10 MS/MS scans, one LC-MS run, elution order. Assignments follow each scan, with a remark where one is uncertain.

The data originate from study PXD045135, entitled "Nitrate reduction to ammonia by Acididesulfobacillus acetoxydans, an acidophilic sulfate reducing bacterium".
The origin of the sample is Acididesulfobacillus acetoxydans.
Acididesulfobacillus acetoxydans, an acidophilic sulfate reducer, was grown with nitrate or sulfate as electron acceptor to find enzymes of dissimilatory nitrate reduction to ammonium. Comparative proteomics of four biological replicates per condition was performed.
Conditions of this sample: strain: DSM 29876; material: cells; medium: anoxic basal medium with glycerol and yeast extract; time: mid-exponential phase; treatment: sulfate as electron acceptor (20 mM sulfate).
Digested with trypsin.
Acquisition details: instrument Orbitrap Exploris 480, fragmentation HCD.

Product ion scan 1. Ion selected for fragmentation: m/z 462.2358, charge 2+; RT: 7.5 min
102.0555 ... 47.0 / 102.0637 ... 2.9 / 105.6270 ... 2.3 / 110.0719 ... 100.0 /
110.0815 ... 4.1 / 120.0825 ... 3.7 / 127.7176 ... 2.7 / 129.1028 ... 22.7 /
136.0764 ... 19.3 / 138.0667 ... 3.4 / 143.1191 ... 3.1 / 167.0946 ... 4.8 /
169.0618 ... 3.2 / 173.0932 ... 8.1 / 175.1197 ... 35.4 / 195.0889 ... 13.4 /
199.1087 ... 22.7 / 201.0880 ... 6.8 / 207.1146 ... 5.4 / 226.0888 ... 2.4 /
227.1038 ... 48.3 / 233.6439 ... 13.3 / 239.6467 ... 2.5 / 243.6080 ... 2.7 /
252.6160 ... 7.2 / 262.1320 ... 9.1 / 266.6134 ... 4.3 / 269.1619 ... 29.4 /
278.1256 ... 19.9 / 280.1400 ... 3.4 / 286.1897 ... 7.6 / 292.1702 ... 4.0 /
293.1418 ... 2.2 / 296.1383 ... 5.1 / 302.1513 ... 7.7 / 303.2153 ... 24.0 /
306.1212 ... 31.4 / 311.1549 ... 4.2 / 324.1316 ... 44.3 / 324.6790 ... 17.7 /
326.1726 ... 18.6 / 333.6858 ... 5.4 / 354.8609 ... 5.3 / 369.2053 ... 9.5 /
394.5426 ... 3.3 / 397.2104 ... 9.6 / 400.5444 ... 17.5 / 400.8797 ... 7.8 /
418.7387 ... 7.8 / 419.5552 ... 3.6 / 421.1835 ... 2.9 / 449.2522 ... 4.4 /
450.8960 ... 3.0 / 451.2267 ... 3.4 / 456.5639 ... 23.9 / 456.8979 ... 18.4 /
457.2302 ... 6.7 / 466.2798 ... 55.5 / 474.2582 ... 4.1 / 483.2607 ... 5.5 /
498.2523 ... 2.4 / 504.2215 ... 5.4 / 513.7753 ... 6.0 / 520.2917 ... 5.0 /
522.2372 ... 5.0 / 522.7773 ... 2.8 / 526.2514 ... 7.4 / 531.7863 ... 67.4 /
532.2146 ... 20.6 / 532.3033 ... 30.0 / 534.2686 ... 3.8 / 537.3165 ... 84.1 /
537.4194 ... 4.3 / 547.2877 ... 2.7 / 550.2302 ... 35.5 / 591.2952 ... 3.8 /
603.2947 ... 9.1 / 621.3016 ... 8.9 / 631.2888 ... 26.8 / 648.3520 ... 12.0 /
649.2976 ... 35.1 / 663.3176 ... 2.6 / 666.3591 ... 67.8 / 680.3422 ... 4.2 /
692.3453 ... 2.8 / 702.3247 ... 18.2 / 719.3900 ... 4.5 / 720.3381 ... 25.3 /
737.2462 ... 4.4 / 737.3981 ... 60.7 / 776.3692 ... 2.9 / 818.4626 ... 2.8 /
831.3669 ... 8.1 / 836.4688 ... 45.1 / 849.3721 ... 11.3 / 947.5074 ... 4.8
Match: no reliable match
Some peaks fit a peptide that may have been co-isolated: EGHPEVAEAYKR, 3+, precursor 462.57. Ions: y1 175.1197, y2 303.2153, b3 324.1316, b4 421.1835, y3 466.2798, y4 537.3165, b6 649.2976, y5 666.3591, y6 737.3981, b8 849.3721

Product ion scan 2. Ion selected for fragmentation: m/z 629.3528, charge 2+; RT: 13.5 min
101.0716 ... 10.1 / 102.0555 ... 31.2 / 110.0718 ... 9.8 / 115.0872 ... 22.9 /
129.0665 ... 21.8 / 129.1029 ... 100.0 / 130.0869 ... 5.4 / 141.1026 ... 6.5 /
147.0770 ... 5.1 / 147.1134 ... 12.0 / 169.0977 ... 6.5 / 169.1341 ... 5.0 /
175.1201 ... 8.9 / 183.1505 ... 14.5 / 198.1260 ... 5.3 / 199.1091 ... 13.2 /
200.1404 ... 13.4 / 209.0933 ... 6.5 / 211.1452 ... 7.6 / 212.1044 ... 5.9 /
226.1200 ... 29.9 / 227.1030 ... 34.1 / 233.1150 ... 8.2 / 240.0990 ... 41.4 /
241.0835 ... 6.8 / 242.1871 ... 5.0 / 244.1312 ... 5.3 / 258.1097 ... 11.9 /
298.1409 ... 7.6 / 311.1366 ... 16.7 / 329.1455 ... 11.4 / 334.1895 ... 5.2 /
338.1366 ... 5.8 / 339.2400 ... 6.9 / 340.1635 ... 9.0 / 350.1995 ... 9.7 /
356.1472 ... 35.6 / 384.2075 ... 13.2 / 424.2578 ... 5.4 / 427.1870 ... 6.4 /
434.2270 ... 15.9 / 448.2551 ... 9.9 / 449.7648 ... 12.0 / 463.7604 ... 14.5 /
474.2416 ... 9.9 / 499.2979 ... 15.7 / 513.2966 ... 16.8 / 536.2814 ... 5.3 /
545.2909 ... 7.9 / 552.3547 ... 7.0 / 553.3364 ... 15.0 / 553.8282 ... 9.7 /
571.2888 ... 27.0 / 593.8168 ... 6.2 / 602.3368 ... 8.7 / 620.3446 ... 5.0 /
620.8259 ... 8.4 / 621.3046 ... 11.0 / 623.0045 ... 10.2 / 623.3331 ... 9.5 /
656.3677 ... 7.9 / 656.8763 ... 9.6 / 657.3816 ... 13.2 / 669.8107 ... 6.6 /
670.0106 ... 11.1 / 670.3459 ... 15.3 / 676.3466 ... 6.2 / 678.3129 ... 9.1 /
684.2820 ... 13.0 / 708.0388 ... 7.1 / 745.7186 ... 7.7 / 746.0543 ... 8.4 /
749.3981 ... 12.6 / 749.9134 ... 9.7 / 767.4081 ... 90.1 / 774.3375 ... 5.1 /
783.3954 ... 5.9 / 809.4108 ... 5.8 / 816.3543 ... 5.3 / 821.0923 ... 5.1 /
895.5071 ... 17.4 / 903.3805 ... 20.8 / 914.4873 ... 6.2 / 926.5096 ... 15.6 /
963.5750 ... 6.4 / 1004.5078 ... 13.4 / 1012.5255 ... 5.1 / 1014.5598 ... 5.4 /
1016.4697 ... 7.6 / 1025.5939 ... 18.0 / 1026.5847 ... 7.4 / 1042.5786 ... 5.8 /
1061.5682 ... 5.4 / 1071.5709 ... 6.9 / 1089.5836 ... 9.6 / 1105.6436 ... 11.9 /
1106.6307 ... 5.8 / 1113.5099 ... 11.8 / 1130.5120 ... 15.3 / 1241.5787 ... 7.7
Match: no confident match
Some peaks fit a peptide that may have been co-isolated: EQAPEEPQNLSTNRDEAEPLKPVHTGEK, 5+, precursor 629.51. Ions: y1 147.1134, b2 258.1097, b3 329.1455, y4 434.2270, b6 684.2820, y7 767.4081, y10 1105.6436

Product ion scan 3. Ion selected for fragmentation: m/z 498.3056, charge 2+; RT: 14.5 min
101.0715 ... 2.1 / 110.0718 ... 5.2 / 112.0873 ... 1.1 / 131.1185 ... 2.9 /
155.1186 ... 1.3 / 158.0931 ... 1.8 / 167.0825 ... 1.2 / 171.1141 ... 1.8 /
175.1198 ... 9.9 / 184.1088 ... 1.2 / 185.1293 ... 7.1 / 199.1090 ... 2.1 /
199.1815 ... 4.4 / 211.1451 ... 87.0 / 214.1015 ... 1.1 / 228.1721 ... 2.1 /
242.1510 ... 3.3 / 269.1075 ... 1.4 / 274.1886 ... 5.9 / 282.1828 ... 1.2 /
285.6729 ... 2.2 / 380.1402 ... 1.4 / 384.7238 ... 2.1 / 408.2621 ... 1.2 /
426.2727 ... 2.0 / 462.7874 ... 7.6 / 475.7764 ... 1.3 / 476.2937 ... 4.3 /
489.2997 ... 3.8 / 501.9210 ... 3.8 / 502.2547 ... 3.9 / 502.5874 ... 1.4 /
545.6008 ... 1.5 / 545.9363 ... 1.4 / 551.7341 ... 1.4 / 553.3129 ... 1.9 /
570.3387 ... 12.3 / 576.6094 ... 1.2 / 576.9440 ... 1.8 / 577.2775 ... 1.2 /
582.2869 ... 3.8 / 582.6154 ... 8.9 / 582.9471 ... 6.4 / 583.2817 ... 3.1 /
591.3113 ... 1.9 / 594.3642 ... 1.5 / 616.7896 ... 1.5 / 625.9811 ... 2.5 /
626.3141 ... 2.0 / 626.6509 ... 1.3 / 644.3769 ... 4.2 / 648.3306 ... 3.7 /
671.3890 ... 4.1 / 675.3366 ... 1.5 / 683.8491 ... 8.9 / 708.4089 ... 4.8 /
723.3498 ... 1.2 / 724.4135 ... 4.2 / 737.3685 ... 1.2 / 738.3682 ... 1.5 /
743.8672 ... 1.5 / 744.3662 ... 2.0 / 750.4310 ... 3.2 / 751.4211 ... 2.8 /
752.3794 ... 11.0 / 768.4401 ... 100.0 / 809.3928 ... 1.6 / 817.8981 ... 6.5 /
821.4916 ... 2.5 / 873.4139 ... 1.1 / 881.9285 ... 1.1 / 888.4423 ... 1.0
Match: no peptide assigned

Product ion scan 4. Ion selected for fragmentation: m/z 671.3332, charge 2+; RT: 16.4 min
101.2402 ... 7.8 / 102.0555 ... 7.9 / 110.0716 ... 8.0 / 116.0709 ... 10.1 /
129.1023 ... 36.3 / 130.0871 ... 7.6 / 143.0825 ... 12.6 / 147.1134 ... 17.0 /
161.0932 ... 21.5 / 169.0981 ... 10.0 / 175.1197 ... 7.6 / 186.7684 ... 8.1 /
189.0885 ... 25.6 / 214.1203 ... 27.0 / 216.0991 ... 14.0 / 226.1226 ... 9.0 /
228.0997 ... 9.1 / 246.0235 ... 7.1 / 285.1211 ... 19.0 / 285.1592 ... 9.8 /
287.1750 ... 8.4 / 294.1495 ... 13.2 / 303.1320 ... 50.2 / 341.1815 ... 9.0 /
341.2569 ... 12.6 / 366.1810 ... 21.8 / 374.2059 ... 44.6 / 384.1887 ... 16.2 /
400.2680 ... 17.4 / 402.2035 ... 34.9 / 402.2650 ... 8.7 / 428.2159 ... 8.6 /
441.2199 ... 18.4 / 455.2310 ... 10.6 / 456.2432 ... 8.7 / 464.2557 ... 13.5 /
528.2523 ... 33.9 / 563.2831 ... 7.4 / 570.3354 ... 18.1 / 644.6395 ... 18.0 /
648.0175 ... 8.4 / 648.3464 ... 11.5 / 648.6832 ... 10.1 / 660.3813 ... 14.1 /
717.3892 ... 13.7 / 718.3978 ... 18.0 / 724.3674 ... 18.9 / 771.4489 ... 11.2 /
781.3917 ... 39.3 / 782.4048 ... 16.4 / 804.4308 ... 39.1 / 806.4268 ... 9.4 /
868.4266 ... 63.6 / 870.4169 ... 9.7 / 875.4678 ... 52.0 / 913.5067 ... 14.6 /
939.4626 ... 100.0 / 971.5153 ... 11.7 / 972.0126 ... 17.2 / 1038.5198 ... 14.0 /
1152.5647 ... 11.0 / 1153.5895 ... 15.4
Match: none found
Some peaks fit a peptide that may have been co-isolated: STGGVASGPVSFM(ox)K, 2+, precursor 670.83. Ions: y1 147.1134, b2 189.0885, y2 294.1495, b4 303.1320, y3 441.2199, y4 528.2523, y6 724.3674, y7 781.3917, y8 868.4266, y9 939.4626, y12 1152.5647

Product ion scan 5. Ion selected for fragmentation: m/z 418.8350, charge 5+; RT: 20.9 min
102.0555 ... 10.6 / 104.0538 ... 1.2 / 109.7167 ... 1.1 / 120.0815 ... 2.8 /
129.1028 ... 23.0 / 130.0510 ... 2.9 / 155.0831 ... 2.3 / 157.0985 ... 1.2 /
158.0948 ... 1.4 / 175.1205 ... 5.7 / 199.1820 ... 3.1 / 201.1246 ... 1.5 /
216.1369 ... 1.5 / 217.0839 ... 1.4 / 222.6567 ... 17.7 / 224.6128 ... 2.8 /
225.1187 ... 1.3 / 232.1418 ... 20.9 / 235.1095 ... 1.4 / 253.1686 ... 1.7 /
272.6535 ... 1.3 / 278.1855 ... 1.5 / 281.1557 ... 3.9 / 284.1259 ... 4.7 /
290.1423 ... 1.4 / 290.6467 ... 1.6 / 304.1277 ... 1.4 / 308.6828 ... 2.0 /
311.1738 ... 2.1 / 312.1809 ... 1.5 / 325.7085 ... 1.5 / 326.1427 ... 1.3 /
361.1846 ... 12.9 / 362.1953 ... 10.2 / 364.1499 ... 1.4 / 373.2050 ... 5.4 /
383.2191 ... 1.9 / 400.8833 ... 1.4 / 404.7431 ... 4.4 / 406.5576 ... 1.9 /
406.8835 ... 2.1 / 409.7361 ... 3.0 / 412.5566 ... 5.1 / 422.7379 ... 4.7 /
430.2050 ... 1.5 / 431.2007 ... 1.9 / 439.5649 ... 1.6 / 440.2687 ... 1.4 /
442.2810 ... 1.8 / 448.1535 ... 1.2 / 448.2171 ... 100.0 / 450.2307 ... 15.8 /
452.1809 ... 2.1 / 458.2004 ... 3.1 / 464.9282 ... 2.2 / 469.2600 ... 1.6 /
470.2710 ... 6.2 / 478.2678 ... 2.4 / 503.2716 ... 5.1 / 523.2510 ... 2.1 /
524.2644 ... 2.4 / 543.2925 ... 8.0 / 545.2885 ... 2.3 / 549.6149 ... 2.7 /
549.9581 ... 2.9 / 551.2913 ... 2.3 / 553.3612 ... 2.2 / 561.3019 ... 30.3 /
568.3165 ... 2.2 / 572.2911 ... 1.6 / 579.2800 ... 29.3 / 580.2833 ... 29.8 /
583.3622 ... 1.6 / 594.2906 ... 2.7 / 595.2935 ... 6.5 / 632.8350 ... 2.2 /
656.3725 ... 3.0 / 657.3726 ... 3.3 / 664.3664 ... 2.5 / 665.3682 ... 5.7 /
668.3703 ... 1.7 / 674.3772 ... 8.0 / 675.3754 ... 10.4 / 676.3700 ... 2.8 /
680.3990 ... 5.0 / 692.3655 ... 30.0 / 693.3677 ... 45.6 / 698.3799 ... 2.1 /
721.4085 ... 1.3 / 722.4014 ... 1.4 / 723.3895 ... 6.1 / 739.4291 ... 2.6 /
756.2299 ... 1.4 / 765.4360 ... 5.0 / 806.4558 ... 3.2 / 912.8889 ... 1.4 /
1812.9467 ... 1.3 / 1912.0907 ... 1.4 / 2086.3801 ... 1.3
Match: (ac)-QIREVSGFLEKISLGSER - moderate, 70%
Interpreted peaks:
ion	m/z
y1	175.1205
y4	448.2171
y4^2	224.6128
y5	561.3019
y5^2	281.1557
b3	440.2687
b5	668.3703
b11^2	665.3682
b13^2	765.4360
y1-NH3	158.0948
y4-H2O	430.2050
y5-H2O	543.2925
b4-H2O	551.2913
imm. E	102.0555
imm. F	120.0815

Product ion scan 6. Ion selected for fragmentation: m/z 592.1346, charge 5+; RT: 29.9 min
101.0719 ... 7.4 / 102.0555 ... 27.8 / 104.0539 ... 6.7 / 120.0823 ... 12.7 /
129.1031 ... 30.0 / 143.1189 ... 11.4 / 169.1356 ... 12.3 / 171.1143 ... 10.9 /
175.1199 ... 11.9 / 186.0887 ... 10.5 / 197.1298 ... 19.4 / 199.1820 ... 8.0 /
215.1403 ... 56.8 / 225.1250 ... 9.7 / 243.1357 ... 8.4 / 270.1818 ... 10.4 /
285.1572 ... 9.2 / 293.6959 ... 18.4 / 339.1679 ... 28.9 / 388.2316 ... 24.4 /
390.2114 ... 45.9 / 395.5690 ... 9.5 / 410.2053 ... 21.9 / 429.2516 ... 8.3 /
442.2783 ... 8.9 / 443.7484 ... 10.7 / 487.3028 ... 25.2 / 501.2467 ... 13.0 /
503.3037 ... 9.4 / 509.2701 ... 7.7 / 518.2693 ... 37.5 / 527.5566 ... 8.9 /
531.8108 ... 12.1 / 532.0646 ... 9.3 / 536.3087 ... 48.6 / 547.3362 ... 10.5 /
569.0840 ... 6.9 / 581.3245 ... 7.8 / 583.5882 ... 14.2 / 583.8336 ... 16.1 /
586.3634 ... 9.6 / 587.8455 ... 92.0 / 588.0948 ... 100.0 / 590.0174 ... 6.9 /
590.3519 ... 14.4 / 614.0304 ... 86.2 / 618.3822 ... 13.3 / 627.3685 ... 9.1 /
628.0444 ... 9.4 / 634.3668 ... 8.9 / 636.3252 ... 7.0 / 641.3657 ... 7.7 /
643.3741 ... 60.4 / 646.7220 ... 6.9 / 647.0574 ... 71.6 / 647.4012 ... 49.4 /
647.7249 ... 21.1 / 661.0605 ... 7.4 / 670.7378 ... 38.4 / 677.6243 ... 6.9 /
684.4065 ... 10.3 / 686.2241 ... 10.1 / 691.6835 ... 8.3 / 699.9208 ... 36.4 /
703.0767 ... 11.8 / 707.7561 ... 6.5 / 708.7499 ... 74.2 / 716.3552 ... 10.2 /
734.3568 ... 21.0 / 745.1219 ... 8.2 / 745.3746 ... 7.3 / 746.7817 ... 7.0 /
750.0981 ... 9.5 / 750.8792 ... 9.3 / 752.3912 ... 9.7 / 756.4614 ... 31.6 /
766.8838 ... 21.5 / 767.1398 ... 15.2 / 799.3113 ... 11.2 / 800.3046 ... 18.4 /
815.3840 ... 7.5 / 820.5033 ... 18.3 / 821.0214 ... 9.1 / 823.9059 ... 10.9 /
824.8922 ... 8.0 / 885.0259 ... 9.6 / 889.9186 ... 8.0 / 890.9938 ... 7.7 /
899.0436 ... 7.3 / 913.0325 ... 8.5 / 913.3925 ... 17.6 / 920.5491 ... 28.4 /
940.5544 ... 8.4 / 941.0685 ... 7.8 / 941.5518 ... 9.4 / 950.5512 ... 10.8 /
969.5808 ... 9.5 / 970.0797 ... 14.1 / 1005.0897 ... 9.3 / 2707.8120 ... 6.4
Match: none found

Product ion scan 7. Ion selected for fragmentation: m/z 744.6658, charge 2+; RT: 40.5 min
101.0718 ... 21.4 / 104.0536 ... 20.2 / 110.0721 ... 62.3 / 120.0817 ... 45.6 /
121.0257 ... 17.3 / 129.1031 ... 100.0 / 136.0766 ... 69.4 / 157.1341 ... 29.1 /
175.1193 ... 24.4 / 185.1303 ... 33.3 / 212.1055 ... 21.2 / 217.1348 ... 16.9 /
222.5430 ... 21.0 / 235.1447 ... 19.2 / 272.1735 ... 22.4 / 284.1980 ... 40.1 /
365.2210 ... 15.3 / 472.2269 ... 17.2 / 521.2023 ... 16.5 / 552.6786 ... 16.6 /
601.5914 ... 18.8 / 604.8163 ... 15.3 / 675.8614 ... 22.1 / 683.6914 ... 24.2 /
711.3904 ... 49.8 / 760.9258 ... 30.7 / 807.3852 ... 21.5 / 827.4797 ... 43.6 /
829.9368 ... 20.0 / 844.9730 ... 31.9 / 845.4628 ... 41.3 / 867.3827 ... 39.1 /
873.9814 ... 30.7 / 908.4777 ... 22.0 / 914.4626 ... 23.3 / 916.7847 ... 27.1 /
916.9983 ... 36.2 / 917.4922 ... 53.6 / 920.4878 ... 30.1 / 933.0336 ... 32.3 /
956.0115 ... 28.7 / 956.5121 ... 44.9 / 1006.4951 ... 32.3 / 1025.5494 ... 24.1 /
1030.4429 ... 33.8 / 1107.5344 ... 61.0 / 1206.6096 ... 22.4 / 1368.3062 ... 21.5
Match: no confident match

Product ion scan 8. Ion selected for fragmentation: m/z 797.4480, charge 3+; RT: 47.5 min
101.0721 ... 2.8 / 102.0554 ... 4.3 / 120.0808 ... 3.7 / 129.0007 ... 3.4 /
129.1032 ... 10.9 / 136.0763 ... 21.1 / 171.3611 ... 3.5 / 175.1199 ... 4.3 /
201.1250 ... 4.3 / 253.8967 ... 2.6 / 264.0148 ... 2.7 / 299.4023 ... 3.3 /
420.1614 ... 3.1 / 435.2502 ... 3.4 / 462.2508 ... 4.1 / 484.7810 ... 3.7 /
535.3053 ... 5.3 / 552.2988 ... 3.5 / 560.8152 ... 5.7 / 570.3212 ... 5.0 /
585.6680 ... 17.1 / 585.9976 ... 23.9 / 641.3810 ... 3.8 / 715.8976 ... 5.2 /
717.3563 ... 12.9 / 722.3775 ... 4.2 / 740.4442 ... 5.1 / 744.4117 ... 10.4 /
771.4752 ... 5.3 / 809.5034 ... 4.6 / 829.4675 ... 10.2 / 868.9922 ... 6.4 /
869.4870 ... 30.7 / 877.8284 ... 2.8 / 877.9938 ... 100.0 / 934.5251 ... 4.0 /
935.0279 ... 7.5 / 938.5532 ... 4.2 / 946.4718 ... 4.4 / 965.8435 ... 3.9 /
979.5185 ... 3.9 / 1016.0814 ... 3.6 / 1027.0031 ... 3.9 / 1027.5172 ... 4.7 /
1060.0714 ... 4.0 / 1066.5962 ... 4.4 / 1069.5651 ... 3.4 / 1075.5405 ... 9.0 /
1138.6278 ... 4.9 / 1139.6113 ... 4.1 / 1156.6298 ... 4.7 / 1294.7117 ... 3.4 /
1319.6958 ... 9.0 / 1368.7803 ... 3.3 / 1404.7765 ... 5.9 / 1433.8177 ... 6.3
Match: no reliable match
Some peaks fit a peptide that may have been co-isolated: VRLTNGVEVTSYIPGIGHNLQEHSVVLVR, 4+, precursor 797.45. Ions: y1 175.1199, b7 740.4442, y7 809.5034, b8 869.4870, y9 1066.5962, b11 1156.6298, b12 1319.6958

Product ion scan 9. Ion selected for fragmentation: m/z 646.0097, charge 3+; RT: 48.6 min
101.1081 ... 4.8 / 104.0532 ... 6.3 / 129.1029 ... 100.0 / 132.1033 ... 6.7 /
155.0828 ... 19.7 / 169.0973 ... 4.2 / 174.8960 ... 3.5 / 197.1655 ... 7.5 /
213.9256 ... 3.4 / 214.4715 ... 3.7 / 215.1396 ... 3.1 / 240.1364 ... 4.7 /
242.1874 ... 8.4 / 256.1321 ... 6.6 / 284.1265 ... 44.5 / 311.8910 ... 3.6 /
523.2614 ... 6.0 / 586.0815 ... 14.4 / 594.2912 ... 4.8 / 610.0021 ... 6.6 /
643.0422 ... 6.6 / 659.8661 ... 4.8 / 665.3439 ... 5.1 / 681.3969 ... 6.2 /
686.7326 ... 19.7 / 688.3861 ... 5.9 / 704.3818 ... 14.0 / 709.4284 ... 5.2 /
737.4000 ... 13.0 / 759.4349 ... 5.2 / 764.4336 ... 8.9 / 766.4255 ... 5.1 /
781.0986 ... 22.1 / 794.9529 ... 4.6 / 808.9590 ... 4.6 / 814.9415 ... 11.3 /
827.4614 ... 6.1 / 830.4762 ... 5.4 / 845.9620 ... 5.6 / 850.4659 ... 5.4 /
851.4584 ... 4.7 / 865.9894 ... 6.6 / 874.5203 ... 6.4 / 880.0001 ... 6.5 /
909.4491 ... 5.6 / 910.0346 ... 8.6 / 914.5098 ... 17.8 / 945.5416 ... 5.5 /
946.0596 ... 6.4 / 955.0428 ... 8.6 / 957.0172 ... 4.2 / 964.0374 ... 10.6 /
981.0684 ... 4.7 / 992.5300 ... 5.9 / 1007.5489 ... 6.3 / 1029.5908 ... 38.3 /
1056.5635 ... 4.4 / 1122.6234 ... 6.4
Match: unidentified

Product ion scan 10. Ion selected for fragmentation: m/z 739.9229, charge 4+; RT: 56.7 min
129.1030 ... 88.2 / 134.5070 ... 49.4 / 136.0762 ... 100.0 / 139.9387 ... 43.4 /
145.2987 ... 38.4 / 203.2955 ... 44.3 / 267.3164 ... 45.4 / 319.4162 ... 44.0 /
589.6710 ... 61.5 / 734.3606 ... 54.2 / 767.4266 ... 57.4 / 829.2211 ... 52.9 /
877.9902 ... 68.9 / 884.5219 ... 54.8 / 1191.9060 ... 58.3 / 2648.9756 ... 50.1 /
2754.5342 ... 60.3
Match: no confident match